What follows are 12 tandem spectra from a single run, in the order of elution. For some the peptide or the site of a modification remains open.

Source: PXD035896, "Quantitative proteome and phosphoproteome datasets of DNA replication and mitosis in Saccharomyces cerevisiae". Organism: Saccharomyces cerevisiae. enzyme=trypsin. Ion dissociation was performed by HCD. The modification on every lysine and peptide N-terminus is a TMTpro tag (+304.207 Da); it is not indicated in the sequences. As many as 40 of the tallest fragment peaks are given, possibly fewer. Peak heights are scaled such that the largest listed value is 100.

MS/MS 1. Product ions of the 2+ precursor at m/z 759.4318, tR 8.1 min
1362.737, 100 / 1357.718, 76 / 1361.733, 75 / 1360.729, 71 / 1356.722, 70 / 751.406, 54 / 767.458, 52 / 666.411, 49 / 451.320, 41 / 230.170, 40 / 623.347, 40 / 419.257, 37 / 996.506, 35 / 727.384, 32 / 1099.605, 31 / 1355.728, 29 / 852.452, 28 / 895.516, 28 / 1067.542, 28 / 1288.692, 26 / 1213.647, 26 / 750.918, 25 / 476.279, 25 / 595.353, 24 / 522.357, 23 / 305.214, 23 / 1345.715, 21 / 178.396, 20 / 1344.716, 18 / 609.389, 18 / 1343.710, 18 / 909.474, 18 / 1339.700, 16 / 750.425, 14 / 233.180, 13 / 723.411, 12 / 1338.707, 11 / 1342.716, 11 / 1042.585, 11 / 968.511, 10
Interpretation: NGFQTGSAK
Estimated confidence: 0.99
Intensity explained: 48%
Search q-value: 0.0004
Order not shown by the fragments: none
Labelled peaks:
1362.737, 100 "unassigned" / 1357.718, 76 "unassigned" / 1361.733, 75 "unassigned" / 1360.729, 71 "unassigned" / 1356.722, 70 "unassigned" / 751.406, 54 "b4" / 767.458, 52 "y5" / 666.411, 49 "y4" / 451.320, 41 "y1" / 230.170, 40 "unassigned" / 623.347, 40 "b3" / 419.257, 37 "b1" / 996.506, 35 "b7" / 727.384, 32 "unassigned" / 1099.605, 31 "y8" / 1355.728, 29 "unassigned" / 852.452, 28 "b5" / 895.516, 28 "y6" / 1067.542, 28 "b8" / 1288.692, 26 "unassigned" / 1213.647, 26 "unassigned" / 750.918, 25 "precursor-NH3(2+)" / 476.279, 25 "b2" / 595.353, 24 "a3" / 522.357, 23 "y2" / 305.214, 23 "tag ion" / 1345.715, 21 "unassigned" / 178.396, 20 "unassigned" / 1344.716, 18 "unassigned" / 609.389, 18 "y3" / 1343.710, 18 "unassigned" / 909.474, 18 "b6" / 1339.700, 16 "unassigned" / 750.425, 14 "precursor-H2O(2+)" / 233.180, 13 "unassigned" / 723.411, 12 "a4" / 1338.707, 11 "unassigned" / 1342.716, 11 "unassigned" / 1042.585, 11 "y7" / 968.511, 10 "a7"

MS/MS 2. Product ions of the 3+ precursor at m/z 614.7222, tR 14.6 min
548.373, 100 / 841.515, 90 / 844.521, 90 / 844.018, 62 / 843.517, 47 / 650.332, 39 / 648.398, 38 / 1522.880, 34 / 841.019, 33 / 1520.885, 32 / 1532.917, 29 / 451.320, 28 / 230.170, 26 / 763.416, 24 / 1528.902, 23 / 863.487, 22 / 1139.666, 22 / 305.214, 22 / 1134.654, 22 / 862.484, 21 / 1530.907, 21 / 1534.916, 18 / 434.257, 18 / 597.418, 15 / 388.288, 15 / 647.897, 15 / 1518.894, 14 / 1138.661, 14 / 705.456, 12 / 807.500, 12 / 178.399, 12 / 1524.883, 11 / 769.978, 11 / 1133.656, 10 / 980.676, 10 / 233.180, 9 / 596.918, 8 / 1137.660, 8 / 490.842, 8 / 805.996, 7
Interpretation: ETDIVKPK
Estimated confidence: 0.99
Intensity explained: 30%
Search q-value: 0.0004
Order not shown by the fragments: T2-D3
Labelled peaks:
548.373, 100 "y2" / 841.515, 90 "unassigned" / 844.521, 90 "unassigned" / 844.018, 62 "unassigned" / 843.517, 47 "unassigned" / 650.332, 39 "b3" / 648.398, 38 "unassigned" / 1522.880, 34 "unassigned" / 841.019, 33 "unassigned" / 1520.885, 32 "unassigned" / 1532.917, 29 "unassigned" / 451.320, 28 "y1" / 230.170, 26 "unassigned" / 763.416, 24 "b4" / 1528.902, 23 "unassigned" / 863.487, 22 "b5 13C" / 1139.666, 22 "unassigned" / 305.214, 22 "tag ion" / 1134.654, 22 "unassigned" / 862.484, 21 "b5" / 1530.907, 21 "unassigned" / 1534.916, 18 "unassigned" / 434.257, 18 "b1" / 597.418, 15 "unassigned" / 388.288, 15 "unassigned" / 647.897, 15 "b6(2+)" / 1518.894, 14 "unassigned" / 1138.661, 14 "unassigned" / 705.456, 12 "unassigned" / 807.500, 12 "unassigned" / 178.399, 12 "unassigned" / 1524.883, 11 "unassigned" / 769.978, 11 "unassigned" / 1133.656, 10 "unassigned" / 980.676, 10 "y3" / 233.180, 9 "unassigned" / 596.918, 8 "y5(2+)" / 1137.660, 8 "unassigned" / 490.842, 8 "y3(2+)" / 805.996, 7 "unassigned"

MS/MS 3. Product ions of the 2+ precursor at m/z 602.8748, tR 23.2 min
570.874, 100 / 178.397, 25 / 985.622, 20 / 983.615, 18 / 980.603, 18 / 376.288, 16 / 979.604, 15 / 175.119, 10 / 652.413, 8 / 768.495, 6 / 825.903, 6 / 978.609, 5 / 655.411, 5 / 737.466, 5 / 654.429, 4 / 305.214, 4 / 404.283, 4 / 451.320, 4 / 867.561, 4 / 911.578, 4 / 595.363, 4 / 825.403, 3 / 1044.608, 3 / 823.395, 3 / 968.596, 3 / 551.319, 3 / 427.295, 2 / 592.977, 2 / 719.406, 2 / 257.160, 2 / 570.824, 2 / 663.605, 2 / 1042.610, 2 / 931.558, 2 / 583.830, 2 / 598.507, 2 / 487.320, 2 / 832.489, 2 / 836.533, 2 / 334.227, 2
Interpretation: VM(+15.99)PAIVVR
Estimated confidence: 0.90
Intensity explained: 52%
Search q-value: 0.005
Order not shown by the fragments: P3-A4
Labelled peaks:
570.874, 100 "precursor-CH4SO(2+)" / 178.397, 25 "unassigned" / 985.622, 20 "unassigned" / 983.615, 18 "unassigned" / 980.603, 18 "unassigned" / 376.288, 16 "a1" / 979.604, 15 "unassigned" / 175.119, 10 "y1" / 652.413, 8 "unassigned" / 768.495, 6 "b5-CH4SO" / 825.903, 6 "unassigned" / 978.609, 5 "unassigned" / 655.411, 5 "b4-CH4SO" / 737.466, 5 "y7-CH4SO" / 654.429, 4 "y6" / 305.214, 4 "tag ion" / 404.283, 4 "b1" / 451.320, 4 "unassigned" / 867.561, 4 "b6-CH4SO" / 911.578, 4 "unassigned" / 595.363, 4 "unassigned" / 825.403, 3 "unassigned" / 1044.608, 3 "unassigned" / 823.395, 3 "unassigned" / 968.596, 3 "unassigned" / 551.319, 3 "b2" / 427.295, 2 "unassigned" / 592.977, 2 "unassigned" / 719.406, 2 "b4" / 257.160, 2 "y2-NH3" / 570.824, 2 "unassigned" / 663.605, 2 "unassigned" / 1042.610, 2 "unassigned" / 931.558, 2 "b6" / 583.830, 2 "unassigned" / 598.507, 2 "unassigned" / 487.320, 2 "b2-CH4SO" / 832.489, 2 "b5" / 836.533, 2 "unassigned" / 334.227, 2 "unassigned"

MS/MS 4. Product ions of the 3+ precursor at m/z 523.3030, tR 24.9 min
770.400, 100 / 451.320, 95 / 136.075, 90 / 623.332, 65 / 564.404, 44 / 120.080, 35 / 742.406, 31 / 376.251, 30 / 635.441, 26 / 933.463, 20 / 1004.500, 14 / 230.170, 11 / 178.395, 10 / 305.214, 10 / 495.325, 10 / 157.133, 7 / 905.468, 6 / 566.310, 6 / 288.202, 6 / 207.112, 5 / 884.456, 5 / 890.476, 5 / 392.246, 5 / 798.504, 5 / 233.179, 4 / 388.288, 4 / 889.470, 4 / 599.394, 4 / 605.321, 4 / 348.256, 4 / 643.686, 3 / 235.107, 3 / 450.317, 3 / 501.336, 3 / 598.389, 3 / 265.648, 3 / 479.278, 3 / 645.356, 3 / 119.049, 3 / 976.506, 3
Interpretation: SSSGFYAIK
Estimated confidence: 0.99
Intensity explained: 82%
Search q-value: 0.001
Order not shown by the fragments: none
Labelled peaks:
770.400, 100 "b5" / 451.320, 95 "y1" / 136.075, 90 "Imm-Y" / 623.332, 65 "b4" / 564.404, 44 "y2" / 120.080, 35 "Imm-F" / 742.406, 31 "a5" / 376.251, 30 "unassigned" / 635.441, 26 "y3" / 933.463, 20 "b6" / 1004.500, 14 "b7" / 230.170, 11 "unassigned" / 178.395, 10 "unassigned" / 305.214, 10 "tag ion" / 495.325, 10 "unassigned" / 157.133, 7 "unassigned" / 905.468, 6 "a6" / 566.310, 6 "b3" / 288.202, 6 "unassigned" / 207.112, 5 "internal YA-CO" / 884.456, 5 "unassigned" / 890.476, 5 "unassigned" / 392.246, 5 "b1" / 798.504, 5 "y4" / 233.179, 4 "unassigned" / 388.288, 4 "unassigned" / 889.470, 4 "unassigned" / 599.394, 4 "unassigned" / 605.321, 4 "b4-H2O" / 348.256, 4 "unassigned" / 643.686, 3 "unassigned" / 235.107, 3 "internal YA" / 450.317, 3 "unassigned" / 501.336, 3 "unassigned" / 598.389, 3 "unassigned" / 265.648, 3 "unassigned" / 479.278, 3 "b2" / 645.356, 3 "unassigned" / 119.049, 3 "unassigned" / 976.506, 3 "a7"

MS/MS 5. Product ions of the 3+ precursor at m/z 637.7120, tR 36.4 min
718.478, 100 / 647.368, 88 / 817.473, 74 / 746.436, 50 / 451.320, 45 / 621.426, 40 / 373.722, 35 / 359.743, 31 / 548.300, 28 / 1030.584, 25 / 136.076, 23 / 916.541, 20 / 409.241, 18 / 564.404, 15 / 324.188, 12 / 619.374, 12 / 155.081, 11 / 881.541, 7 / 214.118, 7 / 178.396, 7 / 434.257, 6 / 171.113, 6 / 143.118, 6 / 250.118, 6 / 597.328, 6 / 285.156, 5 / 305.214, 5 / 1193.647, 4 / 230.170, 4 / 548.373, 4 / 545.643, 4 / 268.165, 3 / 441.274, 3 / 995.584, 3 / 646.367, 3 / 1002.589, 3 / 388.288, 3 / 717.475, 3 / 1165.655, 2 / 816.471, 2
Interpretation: ENVVAVNYPGLK
Estimated confidence: 0.99
Intensity explained: 86%
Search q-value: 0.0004
Order not shown by the fragments: none
Labelled peaks:
718.478, 100 "y4" / 647.368, 88 "b3" / 817.473, 74 "b5" / 746.436, 50 "b4" / 451.320, 45 "y1" / 621.426, 40 "y3" / 373.722, 35 "unassigned" / 359.743, 31 "y4(2+)" / 548.300, 28 "b2" / 1030.584, 25 "b7" / 136.076, 23 "Imm-Y" / 916.541, 20 "b6" / 409.241, 18 "unassigned" / 564.404, 15 "y2" / 324.188, 12 "unassigned" / 619.374, 12 "a3" / 155.081, 11 "internal PG" / 881.541, 7 "y5" / 214.118, 7 "internal NV" / 178.396, 7 "unassigned" / 434.257, 6 "b1" / 171.113, 6 "internal VA" / 143.118, 6 "internal VA-CO" / 250.118, 6 "unassigned" / 597.328, 6 "unassigned" / 285.156, 5 "internal AVN" / 305.214, 5 "tag ion" / 1193.647, 4 "b8" / 230.170, 4 "unassigned" / 548.373, 4 "unassigned" / 545.643, 4 "unassigned" / 268.165, 3 "internal PGL" / 441.274, 3 "y5(2+)" / 995.584, 3 "y6" / 646.367, 3 "unassigned" / 1002.589, 3 "a7" / 388.288, 3 "unassigned" / 717.475, 3 "unassigned" / 1165.655, 2 "a8" / 816.471, 2 "unassigned"

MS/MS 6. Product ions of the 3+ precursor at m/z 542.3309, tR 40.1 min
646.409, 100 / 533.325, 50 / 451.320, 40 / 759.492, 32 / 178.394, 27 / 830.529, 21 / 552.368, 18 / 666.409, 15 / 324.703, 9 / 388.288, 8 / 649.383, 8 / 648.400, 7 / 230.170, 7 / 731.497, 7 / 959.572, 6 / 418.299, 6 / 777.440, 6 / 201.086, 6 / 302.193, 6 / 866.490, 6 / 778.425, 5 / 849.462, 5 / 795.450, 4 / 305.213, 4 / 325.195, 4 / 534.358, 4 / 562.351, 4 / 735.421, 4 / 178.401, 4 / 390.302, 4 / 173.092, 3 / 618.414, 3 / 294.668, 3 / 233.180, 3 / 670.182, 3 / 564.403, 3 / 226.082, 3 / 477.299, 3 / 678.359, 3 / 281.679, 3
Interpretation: IDLLAENTK
Estimated confidence: 0.99
Intensity explained: 82%
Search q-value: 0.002
Order not shown by the fragments: none
Labelled peaks:
646.409, 100 "b3" / 533.325, 50 "b2" / 451.320, 40 "y1" / 759.492, 32 "b4" / 178.394, 27 "unassigned" / 830.529, 21 "b5" / 552.368, 18 "y2" / 666.409, 15 "y3" / 324.703, 9 "y3-H2O(2+)" / 388.288, 8 "unassigned" / 649.383, 8 "y3-NH3" / 648.400, 7 "y3-H2O" / 230.170, 7 "unassigned" / 731.497, 7 "a4" / 959.572, 6 "b6" / 418.299, 6 "b1" / 777.440, 6 "y4-H2O" / 201.086, 6 "internal AE" / 302.193, 6 "unassigned" / 866.490, 6 "y5" / 778.425, 5 "y4-NH3" / 849.462, 5 "y5-NH3" / 795.450, 4 "y4" / 305.213, 4 "tag ion" / 325.195, 4 "y3-NH3(2+)" / 534.358, 4 "y2-H2O" / 562.351, 4 "unassigned" / 735.421, 4 "unassigned" / 178.401, 4 "unassigned" / 390.302, 4 "a1" / 173.092, 3 "internal AE-CO" / 618.414, 3 "a3" / 294.668, 3 "unassigned" / 233.180, 3 "unassigned" / 670.182, 3 "unassigned" / 564.403, 3 "unassigned" / 226.082, 3 "unassigned" / 477.299, 3 "unassigned" / 678.359, 3 "unassigned" / 281.679, 3 "unassigned"

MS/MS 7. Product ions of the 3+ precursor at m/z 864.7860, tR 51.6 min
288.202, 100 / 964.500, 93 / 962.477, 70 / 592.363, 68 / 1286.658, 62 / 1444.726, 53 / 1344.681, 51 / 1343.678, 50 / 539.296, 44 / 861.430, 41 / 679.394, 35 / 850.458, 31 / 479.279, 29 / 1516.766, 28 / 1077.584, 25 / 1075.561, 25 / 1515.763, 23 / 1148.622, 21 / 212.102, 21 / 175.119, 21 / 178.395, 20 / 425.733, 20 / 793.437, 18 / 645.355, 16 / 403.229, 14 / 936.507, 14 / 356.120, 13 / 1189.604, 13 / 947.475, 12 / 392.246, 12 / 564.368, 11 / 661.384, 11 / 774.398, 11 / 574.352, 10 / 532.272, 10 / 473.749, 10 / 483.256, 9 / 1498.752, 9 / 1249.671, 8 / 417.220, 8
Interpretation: SSISNGNLATGPNLTSEIEDLR
Estimated confidence: 0.99
Intensity explained: 88%
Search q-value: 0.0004
Order not shown by the fragments: none
Labelled peaks:
288.202, 100 "y2" / 964.500, 93 "b7" / 962.477, 70 "y8" / 592.363, 68 "b3" / 1286.658, 62 "y11" / 1444.726, 53 "y13" / 1344.681, 51 "y12 13C" / 1343.678, 50 "y12" / 539.296, 44 "unassigned" / 861.430, 41 "y7" / 679.394, 35 "b4" / 850.458, 31 "b6" / 479.279, 29 "b2" / 1516.766, 28 "y14 13C" / 1077.584, 25 "b8" / 1075.561, 25 "y9" / 1515.763, 23 "y14" / 1148.622, 21 "b9" / 212.102, 21 "internal PN" / 175.119, 21 "y1" / 178.395, 20 "unassigned" / 425.733, 20 "unassigned" / 793.437, 18 "b5" / 645.355, 16 "y5" / 403.229, 14 "y3" / 936.507, 14 "a7" / 356.120, 13 "unassigned" / 1189.604, 13 "y10" / 947.475, 12 "b7-NH3" / 392.246, 12 "b1" / 564.368, 11 "a3" / 661.384, 11 "b4-H2O" / 774.398, 11 "y6" / 574.352, 10 "b3-H2O" / 532.272, 10 "y4" / 473.749, 10 "unassigned" / 483.256, 9 "unassigned" / 1498.752, 9 "unassigned" / 1249.671, 8 "b10" / 417.220, 8 "unassigned"

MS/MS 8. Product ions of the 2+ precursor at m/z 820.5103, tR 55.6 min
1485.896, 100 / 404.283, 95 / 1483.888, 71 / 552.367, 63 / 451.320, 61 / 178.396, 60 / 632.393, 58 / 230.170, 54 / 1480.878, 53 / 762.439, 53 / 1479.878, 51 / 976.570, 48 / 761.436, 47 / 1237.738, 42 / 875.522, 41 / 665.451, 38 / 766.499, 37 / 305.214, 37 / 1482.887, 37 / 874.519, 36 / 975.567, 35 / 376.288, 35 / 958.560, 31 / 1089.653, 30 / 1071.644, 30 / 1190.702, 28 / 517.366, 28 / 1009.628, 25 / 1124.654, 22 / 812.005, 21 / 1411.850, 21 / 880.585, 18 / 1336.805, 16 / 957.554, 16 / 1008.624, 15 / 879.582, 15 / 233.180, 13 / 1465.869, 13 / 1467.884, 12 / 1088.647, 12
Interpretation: VLDELTLTK
Estimated confidence: 0.99
Intensity explained: 41%
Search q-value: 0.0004
Order not shown by the fragments: none
Labelled peaks:
1485.896, 100 "unassigned" / 404.283, 95 "b1" / 1483.888, 71 "unassigned" / 552.367, 63 "y2" / 451.320, 61 "y1" / 178.396, 60 "unassigned" / 632.393, 58 "b3" / 230.170, 54 "unassigned" / 1480.878, 53 "unassigned" / 762.439, 53 "unassigned" / 1479.878, 51 "unassigned" / 976.570, 48 "unassigned" / 761.436, 47 "b4" / 1237.738, 42 "unassigned" / 875.522, 41 "unassigned" / 665.451, 38 "y3" / 766.499, 37 "y4" / 305.214, 37 "tag ion" / 1482.887, 37 "unassigned" / 874.519, 36 "b5" / 975.567, 35 "b6" / 376.288, 35 "a1" / 958.560, 31 "unassigned" / 1089.653, 30 "unassigned" / 1071.644, 30 "unassigned" / 1190.702, 28 "unassigned" / 517.366, 28 "b2" / 1009.628, 25 "unassigned" / 1124.654, 22 "unassigned" / 812.005, 21 "unassigned" / 1411.850, 21 "unassigned" / 880.585, 18 "unassigned" / 1336.805, 16 "unassigned" / 957.554, 16 "b6-H2O" / 1008.624, 15 "y6" / 879.582, 15 "y5" / 233.180, 13 "unassigned" / 1465.869, 13 "unassigned" / 1467.884, 12 "unassigned" / 1088.647, 12 "b7"

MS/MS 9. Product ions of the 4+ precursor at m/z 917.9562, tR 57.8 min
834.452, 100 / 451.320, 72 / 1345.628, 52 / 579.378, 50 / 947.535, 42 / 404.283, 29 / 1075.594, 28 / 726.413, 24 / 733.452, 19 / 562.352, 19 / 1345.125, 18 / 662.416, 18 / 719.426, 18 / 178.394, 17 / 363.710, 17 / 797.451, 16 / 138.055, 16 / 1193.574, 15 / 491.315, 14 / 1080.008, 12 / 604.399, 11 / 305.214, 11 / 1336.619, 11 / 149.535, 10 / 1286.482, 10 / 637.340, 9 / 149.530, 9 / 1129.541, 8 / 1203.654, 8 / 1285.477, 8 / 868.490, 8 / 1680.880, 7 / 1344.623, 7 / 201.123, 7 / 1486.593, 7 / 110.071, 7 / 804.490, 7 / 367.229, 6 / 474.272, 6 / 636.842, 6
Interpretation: VSLDDLQQSIEEDEDHVQSTDIAAM(+15.99)QK
Estimated confidence: 0.99
Intensity explained: 79%
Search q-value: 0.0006
Order not shown by the fragments: S9-D21
Labelled peaks:
834.452, 100 "b5" / 451.320, 72 "y1" / 1345.628, 52 "b21(2+) 13C2" / 579.378, 50 "y2" / 947.535, 42 "b6" / 404.283, 29 "b1" / 1075.594, 28 "b7" / 726.413, 24 "y3" / 733.452, 19 "y4-CH4SO" / 562.352, 19 "y2-NH3" / 1345.125, 18 "b21(2+) 13C" / 662.416, 18 "y3-CH4SO" / 719.426, 18 "b4" / 178.394, 17 "unassigned" / 363.710, 17 "y3(2+)" / 797.451, 16 "y4" / 138.055, 16 "unassigned" / 1193.574, 15 "unassigned" / 491.315, 14 "b2" / 1080.008, 12 "unassigned" / 604.399, 11 "b3" / 305.214, 11 "tag ion" / 1336.619, 11 "unassigned" / 149.535, 10 "unassigned" / 1286.482, 10 "unassigned" / 637.340, 9 "unassigned" / 149.530, 9 "unassigned" / 1129.541, 8 "unassigned" / 1203.654, 8 "b8" / 1285.477, 8 "unassigned" / 868.490, 8 "y5" / 1680.880, 7 "unassigned" / 1344.623, 7 "b21(2+)" / 201.123, 7 "internal SL" / 1486.593, 7 "unassigned" / 110.071, 7 "Imm-H" / 804.490, 7 "y5-CH4SO" / 367.229, 6 "unassigned" / 474.272, 6 "unassigned" / 636.842, 6 "unassigned"

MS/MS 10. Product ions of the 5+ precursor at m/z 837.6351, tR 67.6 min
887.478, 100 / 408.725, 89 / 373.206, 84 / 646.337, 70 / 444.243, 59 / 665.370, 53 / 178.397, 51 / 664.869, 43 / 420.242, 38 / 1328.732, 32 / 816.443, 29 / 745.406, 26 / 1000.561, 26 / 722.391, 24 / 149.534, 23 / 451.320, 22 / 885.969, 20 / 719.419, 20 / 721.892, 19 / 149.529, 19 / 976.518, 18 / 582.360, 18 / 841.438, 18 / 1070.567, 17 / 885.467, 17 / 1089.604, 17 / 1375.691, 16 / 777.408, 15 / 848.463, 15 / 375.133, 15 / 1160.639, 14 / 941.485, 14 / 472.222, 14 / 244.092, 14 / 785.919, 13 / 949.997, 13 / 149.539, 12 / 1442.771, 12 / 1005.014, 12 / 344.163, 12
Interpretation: DPEVAAIM(+15.99)QDPVMQSILQQAQQNPAALQEHMK
Estimated confidence: 0.50
Other candidates: DPEVAAIMQDPVM(+15.99)QSILQQAQQNPAALQEHMK, 0.45
Too few site-determining ions to place the modification firmly.
Labelled peaks, assuming the first:
887.478, 100 "b6" / 408.725, 89 "unassigned" / 373.206, 84 "unassigned" / 646.337, 70 "b3" / 444.243, 59 "unassigned" / 665.370, 53 "y9(2+) 13C" / 178.397, 51 "unassigned" / 664.869, 43 "y9(2+)" / 420.242, 38 "b1" / 1328.732, 32 "y9" / 816.443, 29 "b5" / 745.406, 26 "b4" / 1000.561, 26 "b7" / 722.391, 24 "y10(2+) 13C" / 149.534, 23 "unassigned" / 451.320, 22 "y1" / 885.969, 20 "y13(2+) 13C" / 719.419, 20 "y3" / 721.892, 19 "y10(2+)" / 149.529, 19 "unassigned" / 976.518, 18 "y5" / 582.360, 18 "y2" / 841.438, 18 "y12-NH3(2+)" / 1070.567, 17 "unassigned" / 885.467, 17 "y13(2+)" / 1089.604, 17 "y6" / 1375.691, 16 "unassigned" / 777.408, 15 "y11-NH3(2+)" / 848.463, 15 "y4" / 375.133, 15 "unassigned" / 1160.639, 14 "y7" / 941.485, 14 "unassigned" / 472.222, 14 "unassigned" / 244.092, 14 "internal QD" / 785.919, 13 "y11(2+)" / 949.997, 13 "unassigned" / 149.539, 12 "unassigned" / 1442.771, 12 "y10" / 1005.014, 12 "y15-NH3(2+)" / 344.163, 12 "unassigned"

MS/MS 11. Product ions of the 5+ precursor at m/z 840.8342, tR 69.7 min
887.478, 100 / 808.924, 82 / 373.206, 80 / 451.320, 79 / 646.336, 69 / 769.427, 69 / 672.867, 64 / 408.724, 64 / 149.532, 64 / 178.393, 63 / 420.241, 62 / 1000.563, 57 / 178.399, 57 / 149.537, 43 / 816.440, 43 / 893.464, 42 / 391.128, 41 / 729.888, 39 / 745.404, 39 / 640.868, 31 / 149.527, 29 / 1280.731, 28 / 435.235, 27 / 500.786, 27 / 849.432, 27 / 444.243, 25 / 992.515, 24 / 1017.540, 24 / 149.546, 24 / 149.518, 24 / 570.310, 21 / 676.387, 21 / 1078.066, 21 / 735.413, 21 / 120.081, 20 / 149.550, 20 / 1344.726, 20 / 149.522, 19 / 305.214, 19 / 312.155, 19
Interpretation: DPEVAAIMQDPVM(+15.99)QSILQQAQQNPAALQEHM(+15.99)K
Estimated confidence: 0.50
Other candidates: DPEVAAIM(+15.99)QDPVMQSILQQAQQNPAALQEHM(+15.99)K, 0.40
Too few site-determining ions to place the modification firmly.
Labelled peaks, assuming the first:
887.478, 100 "b6" / 808.924, 82 "unassigned" / 373.206, 80 "unassigned" / 451.320, 79 "y1" / 646.336, 69 "b3" / 769.427, 69 "unassigned" / 672.867, 64 "y9(2+)" / 408.724, 64 "unassigned" / 149.532, 64 "unassigned" / 178.393, 63 "unassigned" / 420.241, 62 "b1" / 1000.563, 57 "b7" / 178.399, 57 "unassigned" / 149.537, 43 "unassigned" / 816.440, 43 "b5" / 893.464, 42 "y13(2+)" / 391.128, 41 "unassigned" / 729.888, 39 "y10(2+)" / 745.404, 39 "b4" / 640.868, 31 "y9-CH4SO(2+)" / 149.527, 29 "unassigned" / 1280.731, 28 "y9-CH4SO" / 435.235, 27 "unassigned" / 500.786, 27 "unassigned" / 849.432, 27 "y12-NH3(2+)" / 444.243, 25 "unassigned" / 992.515, 24 "y5" / 1017.540, 24 "unassigned" / 149.546, 24 "unassigned" / 149.518, 24 "unassigned" / 570.310, 21 "unassigned" / 676.387, 21 "unassigned" / 1078.066, 21 "y16(2+)" / 735.413, 21 "y3" / 120.081, 20 "unassigned" / 149.550, 20 "unassigned" / 1344.726, 20 "y9" / 149.522, 19 "unassigned" / 305.214, 19 "tag ion" / 312.155, 19 "internal DPV"

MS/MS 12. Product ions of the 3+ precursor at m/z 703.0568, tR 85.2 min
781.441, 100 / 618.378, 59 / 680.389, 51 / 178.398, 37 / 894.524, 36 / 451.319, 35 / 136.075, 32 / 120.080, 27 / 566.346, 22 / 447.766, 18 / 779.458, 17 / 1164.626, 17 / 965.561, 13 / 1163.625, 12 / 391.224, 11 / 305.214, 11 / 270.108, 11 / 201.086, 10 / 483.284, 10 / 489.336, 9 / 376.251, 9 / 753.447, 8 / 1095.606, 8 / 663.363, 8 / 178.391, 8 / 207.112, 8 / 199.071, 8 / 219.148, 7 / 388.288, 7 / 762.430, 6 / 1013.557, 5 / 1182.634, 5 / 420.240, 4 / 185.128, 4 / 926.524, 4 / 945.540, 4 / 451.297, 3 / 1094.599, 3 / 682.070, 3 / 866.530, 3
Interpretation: AIEYIAESFVNDK
Estimated confidence: 0.99
Intensity explained: 74%
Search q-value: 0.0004
Order not shown by the fragments: none
Labelled peaks:
781.441, 100 "b4" / 618.378, 59 "b3" / 680.389, 51 "y3" / 178.398, 37 "unassigned" / 894.524, 36 "b5" / 451.319, 35 "y1" / 136.075, 32 "Imm-Y" / 120.080, 27 "Imm-F" / 566.346, 22 "y2" / 447.766, 18 "unassigned" / 779.458, 17 "y4" / 1164.626, 17 "unassigned" / 965.561, 13 "b6" / 1163.625, 12 "b8-H2O" / 391.224, 11 "unassigned" / 305.214, 11 "tag ion" / 270.108, 11 "unassigned" / 201.086, 10 "internal AE" / 483.284, 10 "unassigned" / 489.336, 9 "b2" / 376.251, 9 "b1" / 753.447, 8 "a4" / 1095.606, 8 "unassigned" / 663.363, 8 "y3-NH3" / 178.391, 8 "unassigned" / 207.112, 8 "unassigned" / 199.071, 8 "unassigned" / 219.148, 7 "unassigned" / 388.288, 7 "unassigned" / 762.430, 6 "y4-NH3" / 1013.557, 5 "y6" / 1182.634, 5 "unassigned" / 420.240, 4 "unassigned" / 185.128, 4 "internal IA" / 926.524, 4 "y5" / 945.540, 4 "unassigned" / 451.297, 3 "unassigned" / 1094.599, 3 "b7" / 682.070, 3 "unassigned" / 866.530, 3 "a5"